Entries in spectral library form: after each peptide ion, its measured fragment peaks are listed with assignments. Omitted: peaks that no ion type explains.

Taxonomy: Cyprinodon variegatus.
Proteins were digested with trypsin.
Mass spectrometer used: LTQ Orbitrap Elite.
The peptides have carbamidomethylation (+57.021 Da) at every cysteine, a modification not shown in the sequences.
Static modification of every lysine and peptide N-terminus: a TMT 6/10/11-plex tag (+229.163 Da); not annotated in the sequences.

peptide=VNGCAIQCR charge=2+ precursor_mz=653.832
101.0707: 52 <imm. Q>
112.0868: 83 <imm. R-NH3>
133.0430: 127 <imm. C(cam)>
158.0925: 144 <y1-NH3>
175.1191: 316 <y1>
230.1700: 1000 <tag ion>
289.0965: 162 <int(GCA)>
301.2440: 279 <a1>
318.1229: 206 <y2-NH3>
329.2387: 212 <b1>
332.1019: 99 <int(NGC)>
335.1495: 107 <y2>
403.1398: 136 <int(NGCA)>
443.2812: 98 <b2>
446.1812: 137 <y3-NH3>
463.2084: 76 <y3>
500.3033: 133 <b3>
632.3392: 269 <a4>
645.3163: 51 <prec-NH3++>
647.3284: 82 <y5>
660.3331: 460 <b4>
703.3754: 323 <a5>
731.3703: 645 <b5>
807.3628: 52 <y6>
816.4609: 126 <a6>
844.4509: 139 <b6>
864.3805: 197 <y7>
961.3957: 77 <y8-NH3>
978.4231: 450 <y8>
1306.6555: 600 <prec>
Confidence: near certain

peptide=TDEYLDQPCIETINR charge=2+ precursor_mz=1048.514
158.0928: 126 <y1-NH3>
175.1189: 412 <y1>
230.1706: 654 <tag ion>
272.1361: 191 <y2-NH3>
303.2241: 171 <a1>
371.1751: 144 <int(PCI)>
402.2500: 102 <y3>
446.2452: 693 <b2>
500.2196: 183 <int(PCIE)>
503.2927: 282 <y4>
547.2936: 203 <a3>
575.2874: 489 <b3>
710.3536: 445 <a4>
738.3504: 427 <b4>
851.4291: 250 <b5>
966.4626: 1000 <b6>
1002.5046: 363 <y8>
1094.5142: 302 <b7>
1113.5298: 266 <y9-NH3>
1130.5576: 911 <y9>
Confidence: near certain

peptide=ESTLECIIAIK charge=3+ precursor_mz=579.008
102.0552: 84 <imm. E>
133.0432: 347 <imm. C(cam)>
230.1707: 258 <tag ion>
359.2137: 74 <b1>
376.2763: 608 <y1>
446.2475: 110 <b2>
489.3601: 544 <y2>
529.2851: 68 <b3-H2O>
547.2925: 566 <b3>
560.3972: 680 <y3>
632.3821: 187 <a4>
660.3752: 657 <b4>
673.4797: 315 <y4>
761.4249: 204 <a5>
786.5638: 100 <y5>
789.4202: 1000 <b5>
921.4525: 259 <a6>
949.4486: 561 <b6>
1062.5312: 207 <b7>
Confidence: near certain

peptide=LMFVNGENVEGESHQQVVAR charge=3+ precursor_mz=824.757
102.0546: 141 <imm. E>
110.0712: 240 <imm. H>
175.1192: 199 <y1>
186.1238: 93 <int(VN-CO)>
187.0712: 132 <int(GE)>
214.1192: 64 <int(VN)>
225.0986: 101 <int(SH)>
229.1303: 97 <y2-NH3>
230.1708: 371 <tag ion>
246.1569: 68 <y2>
266.1255: 55 <int(HQ)>
301.1149: 69 <int(NGE)>
315.2598: 132 <a1>
343.2538: 279 <b1>
345.2255: 101 <y3>
356.1943: 63 <int(QQV)>
419.2390: 73 <y7++>
444.2930: 145 <y4>
474.2949: 663 <b2>
572.3507: 206 <y5>
593.3665: 250 <a3>
621.3632: 1000 <b3>
683.3829: 86 <y6-NH3>
700.4093: 357 <y6>
720.4305: 607 <b4>
834.4731: 306 <b5>
837.4669: 73 <y7>
891.4958: 389 <b6>
924.5010: 228 <y8>
992.5386: 144 <a7>
1020.5339: 289 <b7>
1110.5620: 423 <y10>
1117.5508: 55 <b8-NH3>
1134.5699: 192 <b8>
1221.5873: 73 <y11-H2O>
1239.6052: 379 <y11>
1338.6619: 88 <y12>
1452.7073: 96 <y13>
Confidence: near certain

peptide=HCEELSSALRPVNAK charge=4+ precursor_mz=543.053
102.0549: 163 <imm. E>
110.0712: 128 <imm. H>
133.0431: 270 <imm. C(cam)>
184.1186: 213 <b1++>
228.0985: 89 <int(SSA-H2O)>
230.1704: 857 <tag ion>
246.1091: 70 <int(SSA)>
339.2343: 174 <a1>
367.2293: 709 <b1>
376.2752: 259 <y1>
447.3134: 187 <y2>
499.2677: 634 <a2>
513.8347: 66 <y7++>
527.2596: 523 <b2>
549.3534: 53 <y8++>
561.3555: 141 <y3>
628.3085: 535 <a3>
656.3036: 703 <b3>
757.3517: 266 <a4>
757.4797: 394 <y5>
785.3433: 672 <b4>
896.5485: 97 <y6-NH3>
1184.7305: 494 <y9>
1271.7620: 1000 <y10>
1384.8467: 388 <y11>
Confidence: near certain

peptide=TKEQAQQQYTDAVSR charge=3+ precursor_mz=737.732
101.0705: 115 <imm. Q>
112.0868: 107 <imm. R-NH3>
136.0758: 303 <imm. Y>
158.0922: 129 <y1-NH3>
175.1187: 381 <y1>
230.1703: 1000 <tag ion>
245.1241: 206 <y2-NH3>
262.1507: 153 <y2>
331.2177: 132 <b1>
432.2568: 819 <y4>
500.3002: 102 <b5-NH3++>
648.3304: 175 <y6>
789.5236: 172 <a3>
811.3936: 356 <y7>
817.5117: 396 <b3>
917.5817: 361 <a4>
939.4452: 170 <y8>
945.5754: 850 <b4>
988.6174: 490 <a5>
1016.6049: 618 <b5>
1067.5011: 144 <y9>
1144.6750: 675 <b6>
1195.5603: 250 <y10>
1272.7295: 385 <b7>
1400.7802: 274 <b8>
Confidence: near certain